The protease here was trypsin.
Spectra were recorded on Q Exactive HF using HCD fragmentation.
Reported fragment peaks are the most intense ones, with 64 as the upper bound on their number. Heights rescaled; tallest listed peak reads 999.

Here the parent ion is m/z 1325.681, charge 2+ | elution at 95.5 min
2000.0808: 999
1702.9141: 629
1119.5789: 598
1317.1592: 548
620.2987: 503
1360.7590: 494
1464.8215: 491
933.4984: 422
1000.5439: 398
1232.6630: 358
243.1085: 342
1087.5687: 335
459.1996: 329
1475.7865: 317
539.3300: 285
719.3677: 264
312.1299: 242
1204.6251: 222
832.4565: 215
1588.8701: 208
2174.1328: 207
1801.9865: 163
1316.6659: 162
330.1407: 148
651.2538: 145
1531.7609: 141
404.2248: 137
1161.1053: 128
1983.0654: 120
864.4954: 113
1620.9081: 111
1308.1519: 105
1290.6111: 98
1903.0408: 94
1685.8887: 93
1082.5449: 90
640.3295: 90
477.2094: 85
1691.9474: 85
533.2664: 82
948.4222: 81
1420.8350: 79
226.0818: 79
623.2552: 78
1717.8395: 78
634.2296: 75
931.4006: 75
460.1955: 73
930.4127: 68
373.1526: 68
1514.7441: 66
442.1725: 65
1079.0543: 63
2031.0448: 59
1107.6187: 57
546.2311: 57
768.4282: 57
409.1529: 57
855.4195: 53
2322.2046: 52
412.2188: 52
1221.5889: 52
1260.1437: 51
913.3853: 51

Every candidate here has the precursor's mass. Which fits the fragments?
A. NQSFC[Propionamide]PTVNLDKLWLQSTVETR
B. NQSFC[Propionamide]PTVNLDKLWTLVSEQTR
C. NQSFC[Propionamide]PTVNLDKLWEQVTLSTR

Option B: NQSFC[Propionamide]PTVNLDKLWTLVSEQTR.

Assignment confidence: 90%
Ion assignments:
404.22 y3
533.27 y4
620.30 y5
719.37 y6
832.46 y7
933.50 y8
1119.58 y9
1232.66 y10
1360.76 y11
1475.79 y12
1588.87 y13
1702.91 y14
1801.99 y15
1903.04 y16
2000.08 y17
1000.54 y17 2+
2174.13 y18
1087.57 y18 2+
1161.11 y19 2+
1204.63 y20 2+
243.11 b2
330.14 b3
477.21 b4
651.25 b5
948.42 b8
1531.76 b13
1717.84 b14
2031.04 b17
1685.89 y14-NH3
1983.07 y17-NH3
1079.05 y18-NH3 2+
1260.14 y21-NH3 2+
226.08 b2-NH3
312.13 b3-H2O
459.20 b4-H2O
634.23 b5-NH3
930.41 b8-H2O
931.40 b8-NH3
1514.74 b13-NH3
1316.67 parent-H2O 2+
1317.16 parent-NH3 2+
373.15 int C[Propionamide]PT
409.15 int SFC[Propionamide]
412.22 int PTVN
640.33 int PTVNLD